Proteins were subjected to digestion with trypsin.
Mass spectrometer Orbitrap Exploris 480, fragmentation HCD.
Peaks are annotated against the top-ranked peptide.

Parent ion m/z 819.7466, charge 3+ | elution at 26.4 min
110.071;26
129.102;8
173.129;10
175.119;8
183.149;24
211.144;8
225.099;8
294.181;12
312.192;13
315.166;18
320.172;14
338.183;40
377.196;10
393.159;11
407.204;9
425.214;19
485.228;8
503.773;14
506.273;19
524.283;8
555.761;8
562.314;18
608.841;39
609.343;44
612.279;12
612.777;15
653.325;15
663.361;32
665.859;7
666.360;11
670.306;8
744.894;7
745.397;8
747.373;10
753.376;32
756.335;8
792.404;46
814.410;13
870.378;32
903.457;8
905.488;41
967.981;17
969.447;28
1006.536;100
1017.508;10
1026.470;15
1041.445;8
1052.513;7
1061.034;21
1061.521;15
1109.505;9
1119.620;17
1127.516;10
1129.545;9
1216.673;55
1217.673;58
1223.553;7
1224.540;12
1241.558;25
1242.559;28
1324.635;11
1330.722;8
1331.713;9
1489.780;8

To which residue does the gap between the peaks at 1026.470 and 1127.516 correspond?
Peak-to-peak difference 101.046; matches threonine (T), residue mass 101.048.

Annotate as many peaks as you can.
y1 +R at 175.119 | y3 +MA at 377.196 | y5 +GK at 562.314 | y6 +T at 663.361 | y7 +E at 792.404 | y8 +I at 905.488 | y9 +T at 1006.536 | y9++ at 503.773 | y10 +I at 1119.620 | y11 +P at 1216.673 | y11++ at 608.841 | y12 +N at 1330.722 | y12++ at 665.859 | y14++ +GT at 744.894 | b3 +SIH at 338.183 | b4 +S at 425.214 | b5 +V at 524.283 | b6 +E at 653.325 | b7 +C at 756.335 | b8 +N at 870.378 | b9 +V at 969.447 | b9++ at 485.228 | b10 +G at 1026.470 | b11 +T at 1127.516 | b12 +N at 1241.558 | b3-H2O at 320.172 | b4-H2O at 407.204 | b5-H2O at 506.273 | b11-H2O at 1109.505 | b12-H2O at 1223.553 | b12-NH3 at 1224.540 | b12-H2O++ at 612.279 | a2 at 173.129 | internal PI-CO at 183.149 | internal PI at 211.144 | internal HS at 225.099 | internal PIT-H2O at 294.181 | internal PIT at 312.192 | imm(H) at 110.071 | y11++ 13C at 609.343 | b12-H2O++ 13C at 612.777 | y12++ 13C at 666.360 | y14++ 13C at 745.397 | y11 13C at 1217.673 | b12 13C at 1242.559

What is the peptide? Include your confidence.
#1 SIHSVECNVGTNPITIETGKMAR | 0.99

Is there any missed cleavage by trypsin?
The count is 1, after K20.